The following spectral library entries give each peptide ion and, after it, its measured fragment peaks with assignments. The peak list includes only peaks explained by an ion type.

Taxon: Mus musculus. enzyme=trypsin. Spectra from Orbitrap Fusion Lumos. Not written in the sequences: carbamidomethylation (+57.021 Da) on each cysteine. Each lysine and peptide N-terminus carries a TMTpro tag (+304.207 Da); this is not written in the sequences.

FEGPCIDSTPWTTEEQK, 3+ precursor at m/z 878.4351
120.080 236 Imm-F
159.091 139 Imm-W
256.144 292 int(PW-CO)
284.138 385 int(PW)
305.214 620 cleaved tag
424.289 104 a1
451.319 999 y1
452.281 294 b1
562.350 151 y2-NH3
579.376 284 y2
581.324 492 b2
638.345 822 b3
690.409 116 y3-H2O
708.419 268 y3
867.430 129 a5
895.428 497 b5
938.509 157 y5
1039.555 156 y6
1123.542 220 b7
1293.607 116 b9-H2O
1311.622 97 b9
ID confidence: 0.90